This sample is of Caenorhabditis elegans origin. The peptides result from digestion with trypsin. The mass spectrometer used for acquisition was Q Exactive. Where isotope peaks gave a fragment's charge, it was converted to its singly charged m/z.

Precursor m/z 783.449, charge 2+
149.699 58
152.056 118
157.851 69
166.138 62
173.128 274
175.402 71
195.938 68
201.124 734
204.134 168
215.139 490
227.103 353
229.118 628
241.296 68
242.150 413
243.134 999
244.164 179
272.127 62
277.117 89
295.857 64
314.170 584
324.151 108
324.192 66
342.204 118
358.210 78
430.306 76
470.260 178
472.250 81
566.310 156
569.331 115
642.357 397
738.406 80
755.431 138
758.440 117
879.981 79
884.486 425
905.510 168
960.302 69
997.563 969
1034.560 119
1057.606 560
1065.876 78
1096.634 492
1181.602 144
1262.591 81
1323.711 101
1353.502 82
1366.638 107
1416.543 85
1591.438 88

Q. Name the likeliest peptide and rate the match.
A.
1. DIIQVIELGINNPK	0.99

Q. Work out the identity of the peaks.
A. 201.124 a2, 215.139 internal IE-CO, 229.118 b2, 242.150 internal IQ, 243.134 internal IE, 244.164 y2, 324.192 b3-H2O, 342.204 b3, 358.210 y3, 470.260 b4, 472.250 y4, 569.331 b5, 642.357 y6, 738.406 y7-NH3, 755.431 y7, 884.486 y8, 997.563 y9, 1096.634 y10

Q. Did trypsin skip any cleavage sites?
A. Missed sites: 0.